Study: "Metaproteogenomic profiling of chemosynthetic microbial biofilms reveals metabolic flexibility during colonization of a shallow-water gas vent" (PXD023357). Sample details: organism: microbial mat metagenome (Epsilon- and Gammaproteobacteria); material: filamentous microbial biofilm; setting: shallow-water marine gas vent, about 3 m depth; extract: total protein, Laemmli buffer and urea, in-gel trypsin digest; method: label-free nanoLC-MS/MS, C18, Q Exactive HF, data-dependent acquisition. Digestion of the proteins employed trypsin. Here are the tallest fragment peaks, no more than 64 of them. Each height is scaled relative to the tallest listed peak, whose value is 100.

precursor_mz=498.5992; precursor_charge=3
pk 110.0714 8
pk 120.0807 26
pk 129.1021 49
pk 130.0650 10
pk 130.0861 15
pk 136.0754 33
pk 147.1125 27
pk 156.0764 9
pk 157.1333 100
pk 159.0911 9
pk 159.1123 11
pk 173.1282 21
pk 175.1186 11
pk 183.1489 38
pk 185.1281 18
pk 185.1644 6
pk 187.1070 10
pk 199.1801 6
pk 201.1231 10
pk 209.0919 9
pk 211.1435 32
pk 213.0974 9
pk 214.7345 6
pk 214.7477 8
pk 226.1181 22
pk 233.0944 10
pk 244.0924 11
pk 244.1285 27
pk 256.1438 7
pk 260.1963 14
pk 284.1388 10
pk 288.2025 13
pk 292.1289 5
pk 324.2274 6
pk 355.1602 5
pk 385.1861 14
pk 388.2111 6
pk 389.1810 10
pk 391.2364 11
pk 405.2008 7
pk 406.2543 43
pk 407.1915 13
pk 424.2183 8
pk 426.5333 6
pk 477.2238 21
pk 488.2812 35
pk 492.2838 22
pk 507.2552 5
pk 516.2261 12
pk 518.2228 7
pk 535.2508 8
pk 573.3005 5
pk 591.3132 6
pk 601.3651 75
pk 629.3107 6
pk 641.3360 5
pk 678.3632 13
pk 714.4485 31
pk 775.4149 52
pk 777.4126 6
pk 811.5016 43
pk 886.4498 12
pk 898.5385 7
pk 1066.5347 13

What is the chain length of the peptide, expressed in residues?
Number of residues: 12.

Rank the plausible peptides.
AIDKYQPWTMIK
Assignment confidence: 0.99

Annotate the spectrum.
147.1125 [y1], 260.1963 [y2], 391.2364 [y3], 492.2838 [y4], 678.3632 [y5], 775.4149 [y6], 388.2111 [y6(2+)], 1066.5347 [y8], 185.1281 [b2], 591.3132 [b5], 129.1021 [y1-18], 130.0861 [y1-17], 886.4498 [y7-17], 573.3005 [b5-18], 157.1333 [a2], 385.1861 [int(PWT)], 389.1810 [int(YQP)], 407.1915 [int(DKY)], 516.2261 [int(PWTM)], 535.2508 [int(DKYQ)], 629.3107 [int(PWTMI)], 136.0754 [imm Y], 159.0911 [imm W]

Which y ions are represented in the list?
y1, y2, y3, y4, y5, y6 and y8.